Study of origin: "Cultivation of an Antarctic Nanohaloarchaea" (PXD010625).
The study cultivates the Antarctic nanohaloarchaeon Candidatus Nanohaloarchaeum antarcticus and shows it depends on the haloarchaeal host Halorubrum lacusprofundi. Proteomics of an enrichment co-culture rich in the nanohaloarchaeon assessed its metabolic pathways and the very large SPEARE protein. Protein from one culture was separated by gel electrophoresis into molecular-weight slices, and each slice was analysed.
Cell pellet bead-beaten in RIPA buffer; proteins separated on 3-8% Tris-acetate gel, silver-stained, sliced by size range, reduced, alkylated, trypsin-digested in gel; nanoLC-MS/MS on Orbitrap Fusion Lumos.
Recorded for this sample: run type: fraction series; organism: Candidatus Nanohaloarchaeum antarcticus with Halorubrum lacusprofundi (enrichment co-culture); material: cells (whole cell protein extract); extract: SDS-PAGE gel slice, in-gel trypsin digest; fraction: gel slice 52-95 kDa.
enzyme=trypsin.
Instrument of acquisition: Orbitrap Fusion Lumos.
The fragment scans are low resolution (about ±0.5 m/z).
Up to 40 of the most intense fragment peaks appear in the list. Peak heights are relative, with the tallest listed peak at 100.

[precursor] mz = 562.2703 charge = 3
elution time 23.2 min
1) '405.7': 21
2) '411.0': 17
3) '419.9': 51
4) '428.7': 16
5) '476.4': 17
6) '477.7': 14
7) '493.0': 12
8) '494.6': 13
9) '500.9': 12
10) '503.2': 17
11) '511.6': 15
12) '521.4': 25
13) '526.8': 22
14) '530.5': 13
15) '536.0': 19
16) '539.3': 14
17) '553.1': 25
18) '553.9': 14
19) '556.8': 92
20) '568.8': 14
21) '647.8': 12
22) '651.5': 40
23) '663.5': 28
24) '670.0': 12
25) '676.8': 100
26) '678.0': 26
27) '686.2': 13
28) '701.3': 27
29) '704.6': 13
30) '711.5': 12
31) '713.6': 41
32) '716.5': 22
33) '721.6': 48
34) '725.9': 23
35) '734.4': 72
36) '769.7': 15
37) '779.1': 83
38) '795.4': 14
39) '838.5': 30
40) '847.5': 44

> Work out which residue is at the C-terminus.
Lysine, symbol K.

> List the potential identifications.
1) KDAEEAGHIAC(cam)GDALK | 0.99

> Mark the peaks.
y11++	556.8
y15++	779.1
y7	734.4
b8++	419.9
y14++	721.6
y8	847.5
b14++	713.6
b8	838.5
y6	663.5
b7	701.3
y10++	521.4
y5	503.2
b9++	476.4
y9++	493.0

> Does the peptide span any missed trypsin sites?
Missed after K1; count 1.

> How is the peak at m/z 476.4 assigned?
m/z 476.4 corresponds to b9++, i.e. the first 9 residues (KDAEEAGHI), charge 2+.